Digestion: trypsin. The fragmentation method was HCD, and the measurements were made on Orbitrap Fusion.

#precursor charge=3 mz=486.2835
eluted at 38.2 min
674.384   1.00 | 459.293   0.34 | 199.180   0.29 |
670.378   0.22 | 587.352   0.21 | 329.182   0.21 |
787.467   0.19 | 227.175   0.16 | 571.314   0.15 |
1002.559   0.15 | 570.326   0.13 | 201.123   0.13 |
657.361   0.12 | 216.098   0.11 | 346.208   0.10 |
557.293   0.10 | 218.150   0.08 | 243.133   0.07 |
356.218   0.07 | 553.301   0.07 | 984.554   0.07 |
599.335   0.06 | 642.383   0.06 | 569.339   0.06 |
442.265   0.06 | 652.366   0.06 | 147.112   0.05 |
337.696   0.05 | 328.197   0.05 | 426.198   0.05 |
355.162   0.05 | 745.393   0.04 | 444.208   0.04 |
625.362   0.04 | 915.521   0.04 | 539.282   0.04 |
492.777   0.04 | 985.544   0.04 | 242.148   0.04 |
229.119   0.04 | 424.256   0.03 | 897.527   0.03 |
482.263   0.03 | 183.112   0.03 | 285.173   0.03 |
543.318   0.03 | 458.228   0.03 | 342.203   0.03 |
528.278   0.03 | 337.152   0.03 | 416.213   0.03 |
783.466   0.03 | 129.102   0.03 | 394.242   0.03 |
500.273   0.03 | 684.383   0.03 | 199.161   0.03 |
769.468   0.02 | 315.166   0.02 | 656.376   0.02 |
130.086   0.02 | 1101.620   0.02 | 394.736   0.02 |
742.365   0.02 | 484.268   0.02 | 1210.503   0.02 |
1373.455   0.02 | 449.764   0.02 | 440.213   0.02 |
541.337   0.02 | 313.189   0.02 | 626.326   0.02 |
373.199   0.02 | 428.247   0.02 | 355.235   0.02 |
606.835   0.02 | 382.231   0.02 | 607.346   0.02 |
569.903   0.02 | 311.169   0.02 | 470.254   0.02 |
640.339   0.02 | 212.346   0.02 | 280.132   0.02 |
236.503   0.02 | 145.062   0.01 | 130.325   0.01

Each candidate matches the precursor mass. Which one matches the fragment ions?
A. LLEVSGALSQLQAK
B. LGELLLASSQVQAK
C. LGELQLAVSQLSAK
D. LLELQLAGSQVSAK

Result: A, LLEVSGALSQLQAK. Ion matches (b and y): 17 for A, 3 for B, 2 for C and 5 for D.

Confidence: almost certain
Annotated peaks:
129.102 → y1-H2O
130.086 → y1-NH3
145.062 → internal SG
147.112 → y1
199.180 → a2
201.123 → y2-NH3
216.098 → internal SQ
218.150 → y2
227.175 → b2
229.119 → internal EV
242.148 → internal QL
243.133 → internal LE
313.189 → internal LQA
315.166 → internal VSGA
328.197 → y3-H2O
329.182 → y3-NH3
337.696 → y6(2+)
342.203 → internal LEV
346.208 → y3
356.218 → b3
394.242 → y7(2+)
442.265 → y4-NH3
459.293 → y4
492.777 → y10-H2O(2+)
570.326 → y5-NH3
587.352 → y5
599.335 → b6
606.835 → y12-H2O(2+)
642.383 → a7
652.366 → b7-H2O
656.376 → y6-H2O
657.361 → y6-NH3
670.378 → b7
674.384 → y6
783.466 → b8
787.467 → y7
915.521 → y9
984.554 → y10-H2O
1002.559 → y10
1101.620 → y11